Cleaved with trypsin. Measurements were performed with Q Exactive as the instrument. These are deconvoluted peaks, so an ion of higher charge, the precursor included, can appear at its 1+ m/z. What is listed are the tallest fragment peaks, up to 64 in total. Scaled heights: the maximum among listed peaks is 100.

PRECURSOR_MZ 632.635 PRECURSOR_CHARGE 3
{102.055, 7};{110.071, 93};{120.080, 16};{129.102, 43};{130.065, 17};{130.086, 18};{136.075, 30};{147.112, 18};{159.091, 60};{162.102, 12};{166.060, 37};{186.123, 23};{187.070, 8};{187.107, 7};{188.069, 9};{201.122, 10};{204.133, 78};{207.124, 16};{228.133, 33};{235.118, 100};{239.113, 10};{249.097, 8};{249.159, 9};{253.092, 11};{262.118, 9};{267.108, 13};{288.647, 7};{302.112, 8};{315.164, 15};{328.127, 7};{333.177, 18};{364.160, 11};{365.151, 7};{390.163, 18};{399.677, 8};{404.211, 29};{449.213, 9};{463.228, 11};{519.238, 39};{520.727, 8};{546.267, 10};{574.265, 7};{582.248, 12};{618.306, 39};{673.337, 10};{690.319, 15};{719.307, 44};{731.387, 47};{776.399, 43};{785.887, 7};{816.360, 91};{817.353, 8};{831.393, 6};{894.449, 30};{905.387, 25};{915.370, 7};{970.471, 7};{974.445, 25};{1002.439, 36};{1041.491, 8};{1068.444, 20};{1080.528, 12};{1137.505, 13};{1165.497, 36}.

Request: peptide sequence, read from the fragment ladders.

In neutral form, the 3+ precursor at m/z 632.635 has a mass of 1894.883 Da.

y series, read from the C-terminus, beginning at water plus a proton (19.018):
y1 147.112: +128.094 = K
y2 204.133: +57.021 = G
y3 333.177: +129.044 = E
y4 404.211: +71.034 = A
y5 519.238: +115.027 = D
y6 618.306: +99.068 = V
y7 731.387: +113.081 = L/I
y8 894.449: +163.062 = Y
y9 1080.528: +186.079 = W
Last y ion to MH+: 815.36 = a stretch that the mass alone does not identify

The b ladder begins at 1.007 (a proton) and is read from the N-terminus:
b2 235.118: +234.111 = possibly A + Y, or F + S, or H + P (order not shown)
b3 364.160: +129.042 = E
b4 463.228: +99.068 = V
b? 816.360: +353.132 = a stretch that the mass alone does not identify
b? 1002.439: +186.079 = W
b? 1165.497: +163.058 = Y

Reading, N- to C-terminus: [234.111 Da]EV[353.132 Da]WYLVDAEGK (unresolved stretches are given as masses). L is written for L/I.

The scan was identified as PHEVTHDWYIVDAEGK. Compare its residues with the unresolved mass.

- PH: calculated 234.112, observed 234.111
- THD: calculated 353.134, observed 353.132
Whole peptide: calculated 1894.885 Da, measured 1894.883.

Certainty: 0.99
Annotated peaks:
235.12: b(2)
110.07: imm. H
816.36: b(7)
204.13: y(2)
159.09: imm. W
731.39: y(7)
129.10: y(1)-H2O
618.31: y(6)
519.24: y(5)
1165.50: b(9)
1002.44: b(8)
894.45: y(8)
136.08: imm. Y
404.21: y(4)
974.45: a(8)
186.12: y(2)-H2O
333.18: y(3)
130.09: y(1)-NH3
147.11: y(1)
207.12: a(2)
315.16: y(3)-H2O
267.11: int HE
1137.51: a(9)
1080.53: y(9)
364.16: b(3)
253.09: int HD
463.23: b(4)
201.12: int VT
546.27: b(5)-H2O
239.11: int TH
302.11: int DW
399.68: b(7)-H2O(2+)
187.07: int DA
249.10: int HE-H2O
102.06: imm. E
187.11: y(2)-NH3
831.39: y(14)(2+)